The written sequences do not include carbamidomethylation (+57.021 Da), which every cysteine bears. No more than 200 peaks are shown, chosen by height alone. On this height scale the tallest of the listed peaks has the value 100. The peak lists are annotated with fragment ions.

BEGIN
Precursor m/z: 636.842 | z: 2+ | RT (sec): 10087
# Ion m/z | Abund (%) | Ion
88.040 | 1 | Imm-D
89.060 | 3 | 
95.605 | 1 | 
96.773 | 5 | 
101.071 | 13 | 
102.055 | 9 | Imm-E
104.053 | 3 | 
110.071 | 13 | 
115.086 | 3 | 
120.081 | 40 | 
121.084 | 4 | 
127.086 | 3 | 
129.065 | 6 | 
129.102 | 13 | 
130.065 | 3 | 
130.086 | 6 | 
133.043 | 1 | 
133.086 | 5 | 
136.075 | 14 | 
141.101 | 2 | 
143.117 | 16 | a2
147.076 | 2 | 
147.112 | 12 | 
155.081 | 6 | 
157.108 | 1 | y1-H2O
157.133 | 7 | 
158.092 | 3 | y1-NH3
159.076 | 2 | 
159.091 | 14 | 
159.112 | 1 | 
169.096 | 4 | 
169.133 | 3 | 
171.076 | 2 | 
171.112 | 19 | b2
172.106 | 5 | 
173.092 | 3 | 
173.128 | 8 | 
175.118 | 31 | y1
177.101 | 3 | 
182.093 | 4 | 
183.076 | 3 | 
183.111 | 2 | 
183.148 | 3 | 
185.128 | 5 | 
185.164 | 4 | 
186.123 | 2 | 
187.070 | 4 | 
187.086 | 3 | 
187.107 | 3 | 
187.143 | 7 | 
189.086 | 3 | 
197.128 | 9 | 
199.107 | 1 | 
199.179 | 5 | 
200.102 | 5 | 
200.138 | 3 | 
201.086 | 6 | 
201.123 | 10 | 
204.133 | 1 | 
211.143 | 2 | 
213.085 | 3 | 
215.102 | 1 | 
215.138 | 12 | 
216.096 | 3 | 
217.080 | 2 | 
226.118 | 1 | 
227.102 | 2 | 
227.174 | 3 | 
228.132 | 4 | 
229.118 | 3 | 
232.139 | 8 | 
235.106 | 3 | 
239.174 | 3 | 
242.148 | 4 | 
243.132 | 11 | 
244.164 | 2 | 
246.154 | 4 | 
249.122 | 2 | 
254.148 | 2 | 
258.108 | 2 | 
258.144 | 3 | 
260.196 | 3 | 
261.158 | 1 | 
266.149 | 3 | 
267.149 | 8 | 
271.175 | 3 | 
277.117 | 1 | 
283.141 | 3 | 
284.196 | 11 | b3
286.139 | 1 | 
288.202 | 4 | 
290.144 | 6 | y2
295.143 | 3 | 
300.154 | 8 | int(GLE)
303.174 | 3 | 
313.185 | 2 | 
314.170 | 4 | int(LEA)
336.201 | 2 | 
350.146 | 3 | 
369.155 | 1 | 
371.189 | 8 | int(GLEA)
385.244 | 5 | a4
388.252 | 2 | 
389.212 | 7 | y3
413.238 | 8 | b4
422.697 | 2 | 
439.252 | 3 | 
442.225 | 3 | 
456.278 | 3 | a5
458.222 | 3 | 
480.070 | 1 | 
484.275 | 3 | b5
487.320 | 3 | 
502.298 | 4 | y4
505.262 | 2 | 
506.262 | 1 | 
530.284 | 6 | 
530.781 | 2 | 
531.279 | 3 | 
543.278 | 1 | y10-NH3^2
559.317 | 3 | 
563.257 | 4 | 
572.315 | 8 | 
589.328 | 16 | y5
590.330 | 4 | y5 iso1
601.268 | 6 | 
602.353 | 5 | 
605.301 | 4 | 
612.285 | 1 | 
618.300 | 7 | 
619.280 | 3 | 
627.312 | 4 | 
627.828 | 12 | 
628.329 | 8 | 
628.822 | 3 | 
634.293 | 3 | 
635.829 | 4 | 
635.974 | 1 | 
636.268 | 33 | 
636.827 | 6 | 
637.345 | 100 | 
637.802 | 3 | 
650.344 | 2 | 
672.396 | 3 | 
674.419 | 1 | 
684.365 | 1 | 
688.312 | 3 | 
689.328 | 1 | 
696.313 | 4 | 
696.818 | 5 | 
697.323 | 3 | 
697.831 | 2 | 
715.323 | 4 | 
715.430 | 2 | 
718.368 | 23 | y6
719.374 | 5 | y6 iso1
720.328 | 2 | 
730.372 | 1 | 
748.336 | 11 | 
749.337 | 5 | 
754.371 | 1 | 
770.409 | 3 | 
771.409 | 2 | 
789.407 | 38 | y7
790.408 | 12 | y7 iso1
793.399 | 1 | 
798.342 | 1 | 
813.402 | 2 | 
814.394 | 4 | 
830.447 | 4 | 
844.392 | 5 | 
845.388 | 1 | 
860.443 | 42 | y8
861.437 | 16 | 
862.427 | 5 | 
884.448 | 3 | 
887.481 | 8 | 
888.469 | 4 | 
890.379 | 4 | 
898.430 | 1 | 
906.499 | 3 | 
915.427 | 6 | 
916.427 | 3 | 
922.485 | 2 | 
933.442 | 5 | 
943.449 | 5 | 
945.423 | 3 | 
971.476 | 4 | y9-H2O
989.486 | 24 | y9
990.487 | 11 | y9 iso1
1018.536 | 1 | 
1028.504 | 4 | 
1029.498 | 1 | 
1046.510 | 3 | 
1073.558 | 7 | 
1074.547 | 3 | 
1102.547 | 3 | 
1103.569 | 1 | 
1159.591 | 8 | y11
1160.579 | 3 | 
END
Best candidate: LGLEAAESIVDR
How sure: 99%
Monoisotopic mass: 1271.6721 Da | Intensity explained: 28% | Cleavages seen: 11 of 11 | Neutral mass: 1271.669 Da

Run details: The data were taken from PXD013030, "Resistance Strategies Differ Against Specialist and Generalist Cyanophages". The sample: organism: Synechococcus; treatment: cyanophage infection. The protein sample was treated with trypsin for digestion. Acquired on Q Exactive with HCD.